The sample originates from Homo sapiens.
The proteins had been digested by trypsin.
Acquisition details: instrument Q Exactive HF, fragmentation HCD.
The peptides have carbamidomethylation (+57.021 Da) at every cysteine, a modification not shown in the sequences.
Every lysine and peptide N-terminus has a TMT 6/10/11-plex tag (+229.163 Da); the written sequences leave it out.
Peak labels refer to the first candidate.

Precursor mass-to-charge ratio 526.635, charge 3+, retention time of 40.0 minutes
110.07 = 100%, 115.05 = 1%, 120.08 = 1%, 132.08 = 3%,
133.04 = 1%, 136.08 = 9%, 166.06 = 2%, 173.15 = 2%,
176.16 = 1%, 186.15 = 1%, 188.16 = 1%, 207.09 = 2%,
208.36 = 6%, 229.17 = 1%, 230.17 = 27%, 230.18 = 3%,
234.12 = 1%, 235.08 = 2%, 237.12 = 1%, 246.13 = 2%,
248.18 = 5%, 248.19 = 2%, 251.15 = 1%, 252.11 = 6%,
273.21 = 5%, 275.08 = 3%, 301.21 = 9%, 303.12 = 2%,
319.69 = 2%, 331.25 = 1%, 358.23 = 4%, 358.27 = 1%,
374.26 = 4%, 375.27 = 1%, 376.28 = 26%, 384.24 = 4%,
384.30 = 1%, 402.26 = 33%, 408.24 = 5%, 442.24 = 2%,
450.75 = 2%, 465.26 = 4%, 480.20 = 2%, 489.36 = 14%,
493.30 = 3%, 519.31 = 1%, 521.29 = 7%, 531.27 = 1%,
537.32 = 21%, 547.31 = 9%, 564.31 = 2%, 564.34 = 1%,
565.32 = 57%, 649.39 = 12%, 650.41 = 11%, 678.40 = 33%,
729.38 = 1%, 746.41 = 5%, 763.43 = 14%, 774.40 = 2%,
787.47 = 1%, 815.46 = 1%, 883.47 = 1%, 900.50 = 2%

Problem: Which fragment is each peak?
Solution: 376.28 = y1 +K | 489.36 = y2 +L | 649.39 = y3 +C | 763.43 = y4 +N | 900.50 = y5 +H | 450.75 = y5 2+ | 301.21 = b1 +A | 402.26 = b2 +T | 565.32 = b3 +Y | 678.40 = b4 +I | 815.46 = b5 +H | 408.24 = b5 2+ | 465.26 = b6 2+ +N | 358.27 = y1-H2O | 746.41 = y4-NH3 | 883.47 = y5-NH3 | 442.24 = y5-NH3 2+ | 384.24 = b2-H2O | 547.31 = b3-H2O | 273.21 = a1 | 374.26 = a2 | 537.32 = a3 | 650.41 = a4 | 787.47 = a5 | 251.15 = int IH | 252.11 = int HN | 275.08 = int NC | 110.07 = immonium H | 133.04 = immonium C(cam) | 136.08 = immonium Y | 230.17 = intact tag

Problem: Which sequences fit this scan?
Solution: ATYIHNCLK 99%